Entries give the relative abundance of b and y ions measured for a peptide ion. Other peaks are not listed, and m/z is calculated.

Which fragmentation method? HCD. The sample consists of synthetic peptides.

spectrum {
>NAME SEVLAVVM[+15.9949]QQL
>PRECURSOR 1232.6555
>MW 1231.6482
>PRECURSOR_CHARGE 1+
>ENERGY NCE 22
peak	Product m/z	Height	label
1	260.160	1	y2
2	316.150	1	b3
3	388.219	9	y3
4	429.234	2	b4
5	500.271	13	b5
6	535.254	69	y4
7	599.340	52	b6
8	634.323	83	y5
9	698.408	48	b7
10	733.391	30	y6
11	804.428	31	y7
12	845.444	51	b8
13	917.512	22	y8
14	973.502	61	b9
15	1016.581	9	y9
16	1101.561	100	b10
}

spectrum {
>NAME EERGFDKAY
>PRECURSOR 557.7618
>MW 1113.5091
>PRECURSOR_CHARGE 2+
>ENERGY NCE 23
peak	Product m/z	Height	label
1	182.081	10	y1
2	253.118	22	y2
3	381.213	7	y3
4	415.194	2	b3
5	428.719	6	y7(2+)
6	431.706	14	b7(2+)
7	467.225	100	b8(2+)
8	493.241	20	y8(2+)
9	619.283	3	b5
10	734.310	15	b6
11	862.405	23	b7
12	933.442	3	b8
}

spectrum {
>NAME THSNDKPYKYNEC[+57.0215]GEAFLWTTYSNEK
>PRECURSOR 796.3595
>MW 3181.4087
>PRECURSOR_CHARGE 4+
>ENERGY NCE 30
peak	Product m/z	Height	label
1	147.113	12	y1
2	239.114	48	b2
3	326.146	4	b3
4	390.198	7	y3
5	421.698	4	y7(2+)
6	477.230	34	y4
7	514.738	4	y8(2+)
8	555.216	25	b5
9	608.593	5	b15(3+)
10	632.272	15	b16(3+)
11	640.294	52	y5
12	681.295	6	b17(3+)
13	683.311	18	b6
14	741.341	78	y6
15	773.365	13	y13(2+)
16	842.389	100	y7
17	848.381	6	b21(3+)
18	912.386	13	b15(2+)
19	943.427	7	b8
20	947.905	57	b16(2+)
21	1021.439	73	b17(2+)
22	1028.468	68	y8
23	1077.981	43	b18(2+)
24	1141.552	13	y9
}

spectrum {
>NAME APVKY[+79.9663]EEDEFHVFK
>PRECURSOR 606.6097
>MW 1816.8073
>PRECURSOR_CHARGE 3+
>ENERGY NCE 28
peak	Product m/z	Height	label
1	147.113	61	y1
2	169.097	55	b2
3	197.128	6	y3(2+)
4	265.658	9	y4(2+)
5	268.166	9	b3
6	294.181	70	y2
7	339.192	21	y5(2+)
8	384.670	9	b6(2+)
9	393.250	30	y3
10	403.713	21	y6(2+)
11	449.191	6	b7(2+)
12	461.227	18	y7(2+)
13	506.705	36	b8(2+)
14	530.309	45	y4
15	677.377	45	y5
16	711.784	9	y10(2+)
17	713.290	79	b11(2+)
18	762.824	33	b12(2+)
19	768.333	9	b6
20	775.832	52	y11(2+)
21	806.420	27	y6
22	825.366	100	y12(2+)
23	836.358	9	b13(2+)
24	873.892	58	y13(2+)
25	897.375	9	b7
26	921.446	27	y7
27	1012.402	27	b8
28	1050.489	9	y8
29	1141.445	21	b9
30	1288.513	6	b10
}

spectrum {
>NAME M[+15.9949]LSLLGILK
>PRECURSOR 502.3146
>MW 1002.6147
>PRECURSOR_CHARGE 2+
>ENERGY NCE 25
peak	Product m/z	Height	label
1	147.113	7	y1
2	260.197	17	y2
3	261.127	40	b2
4	348.159	8	b3
5	373.281	2	y3
6	430.302	20	y4
7	461.243	2	b4
8	543.386	15	y5
9	574.327	2	b5
10	631.348	2	b6
11	656.471	19	y6
12	743.503	100	y7
13	744.432	3	b7
14	856.587	11	y8
}

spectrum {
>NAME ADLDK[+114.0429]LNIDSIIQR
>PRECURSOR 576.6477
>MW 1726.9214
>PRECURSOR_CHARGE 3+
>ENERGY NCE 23
peak	Product m/z	Height	label
1	175.119	4	y1
2	187.071	22	b2
3	208.634	3	y3(2+)
4	265.176	3	y4(2+)
5	300.155	9	b3
6	303.178	15	y2
7	308.692	6	y5(2+)
8	366.206	5	y6(2+)
9	385.706	1	b6(2+)
10	415.182	8	b4
11	416.262	77	y3
12	422.748	10	y7(2+)
13	442.727	18	b7(2+)
14	479.769	6	y8(2+)
15	499.269	17	b8(2+)
16	529.346	25	y4
17	536.311	6	y9(2+)
18	556.783	18	b9(2+)
19	600.299	12	b10(2+)
20	616.378	67	y5
21	656.841	3	b11(2+)
22	657.380	10	y10(2+)
23	713.383	9	b12(2+)
24	714.894	39	y11(2+)
25	731.405	100	y6
26	770.404	21	b6
27	771.436	55	y12(2+)
28	828.949	10	y13(2+)
29	844.489	16	y7
30	884.447	43	b7
31	958.532	6	y8
32	997.531	6	b8
33	1071.616	2	y9
34	1112.558	4	b9
35	1199.590	6	b10
36	1312.674	2	b11
}

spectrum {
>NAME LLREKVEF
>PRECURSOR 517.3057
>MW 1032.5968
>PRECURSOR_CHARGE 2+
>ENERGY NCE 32
peak	Product m/z	Height	label
1	166.086	50	y1
2	227.175	9	b2
3	295.129	12	y2
4	320.711	6	b5(2+)
5	370.245	41	b6(2+)
6	383.277	12	b3
7	434.766	100	b7(2+)
8	460.764	6	y7(2+)
9	512.319	15	b4
10	522.292	6	y4
11	640.414	94	b5
12	651.335	3	y5
13	739.482	79	b6
14	807.436	15	y6
15	868.525	35	b7
16	920.520	9	y7
}

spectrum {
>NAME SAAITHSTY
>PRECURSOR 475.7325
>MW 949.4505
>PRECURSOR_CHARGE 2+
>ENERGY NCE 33
peak	Product m/z	Height	label
1	159.076	88	b2
2	182.081	100	y1
3	230.114	28	b3
4	283.129	2	y2
5	361.179	3	y6(2+)
6	370.161	1	y3
7	507.220	26	y4
8	581.304	3	b6
9	608.267	33	y5
10	668.336	4	b7
11	721.352	15	y6
12	769.384	2	b8
13	792.389	29	y7
14	863.426	2	y8
}

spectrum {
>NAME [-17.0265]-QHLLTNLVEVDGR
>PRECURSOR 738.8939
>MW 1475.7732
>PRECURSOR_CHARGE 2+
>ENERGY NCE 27
peak	Product m/z	Height	label
1	175.119	3	y1
2	232.140	35	y2
3	249.098	66	b2
4	347.167	31	y3
5	362.182	100	b3
6	446.236	17	y4
7	475.266	38	b4
8	558.306	18	y10(2+)
9	575.278	33	y5
10	576.314	19	b5
11	614.848	1	y11(2+)
12	674.347	34	y6
13	683.378	1	y12(2+)
14	690.357	17	b6
15	787.431	16	y7
16	803.441	25	b7
17	901.474	40	y8
18	902.509	21	b8
19	1002.521	64	y9
20	1031.552	9	b9
21	1115.605	30	y10
22	1130.620	6	b10
23	1228.690	12	y11
24	1245.647	4	b11
}

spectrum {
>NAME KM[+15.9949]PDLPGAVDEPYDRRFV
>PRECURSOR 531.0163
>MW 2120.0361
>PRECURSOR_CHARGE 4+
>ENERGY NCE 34
peak	Product m/z	Height	label
1	118.086	18	y1
2	276.138	6	b2
3	289.182	10	y4(2+)
4	349.681	1	b6(2+)
5	421.256	2	y3
6	476.754	29	y7(2+)
7	488.217	23	b4
8	507.588	29	y13(3+)
9	541.275	49	y8(2+)
10	577.357	13	y4
11	585.279	8	b11(2+)
12	598.788	41	y9(2+)
13	601.301	33	b5
14	648.323	22	y10(2+)
15	683.841	25	y11(2+)
16	712.352	100	y12(2+)
17	755.376	9	b7
18	760.878	33	y13(2+)
19	826.413	4	b8
}

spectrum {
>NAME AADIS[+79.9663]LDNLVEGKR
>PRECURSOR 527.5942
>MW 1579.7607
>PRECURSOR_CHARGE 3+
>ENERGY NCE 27
peak	Product m/z	Height	label
1	143.081	61	b2
2	175.119	8	y1
3	258.108	62	b3
4	294.677	5	y5(2+)
5	360.235	15	y3
6	371.193	5	b4
7	408.240	8	y7(2+)
8	465.754	22	y8(2+)
9	489.278	47	y4
10	522.296	24	y9(2+)
11	588.346	32	y5
12	605.795	89	y10(2+)
13	662.337	30	y11(2+)
14	701.430	7	y6
15	719.851	100	y12(2+)
16	755.369	25	y13(2+)
17	815.473	12	y7
18	880.345	6	b8
19	930.500	12	y8
20	993.429	5	b9
21	1043.584	4	y9
}

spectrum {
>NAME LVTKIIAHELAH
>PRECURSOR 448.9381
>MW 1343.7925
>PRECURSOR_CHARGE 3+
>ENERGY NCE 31
peak	Product m/z	Height	label
1	156.077	100	y1
2	213.160	8	b2
3	227.114	7	y2
4	303.653	5	y5(2+)
5	339.172	2	y6(2+)
6	340.198	4	y3
7	395.714	3	y7(2+)
8	442.302	3	b4
9	452.256	7	y8(2+)
10	469.241	7	y4
11	503.308	2	b9(2+)
12	516.303	9	y9(2+)
13	555.386	2	b5
14	566.827	24	y10(2+)
15	606.299	6	y5
16	616.362	7	y11(2+)
17	677.337	9	y6
18	790.421	14	y7
19	903.505	10	y8
}

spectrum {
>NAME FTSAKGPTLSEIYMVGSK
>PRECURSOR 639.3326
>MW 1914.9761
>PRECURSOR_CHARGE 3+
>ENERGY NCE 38
peak	Product m/z	Height	label
1	147.113	25	y1
2	234.145	27	y2
3	249.123	35	b2
4	291.166	100	y3
5	390.235	86	y4
6	407.193	3	b4
7	521.275	61	y5
8	592.309	4	b6
9	684.339	91	y6
10	755.403	13	y14(2+)
11	790.409	19	b8
12	797.423	42	y7
13	926.465	15	y8
14	1013.497	32	y9
15	1119.568	11	b11
16	1324.682	4	y12
17	1381.703	12	y13
}

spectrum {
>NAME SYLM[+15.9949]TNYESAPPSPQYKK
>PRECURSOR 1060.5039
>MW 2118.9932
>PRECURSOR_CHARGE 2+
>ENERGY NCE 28
peak	Product m/z	Height	label
1	147.113	2	y1
2	251.103	8	b2
3	275.208	3	y2
4	364.187	12	b3
5	511.222	8	b4
6	612.270	3	b5
7	663.382	20	y5
8	847.467	8	y7
9	878.914	14	y15(2+)
10	889.376	8	b7
11	935.456	19	y16(2+)
12	944.520	100	y8
13	1015.557	14	y9
14	1018.419	3	b8
15	1102.589	23	y10
16	1176.488	7	b10
17	1231.632	17	y11
18	1394.695	7	y12
19	1609.786	3	y14
}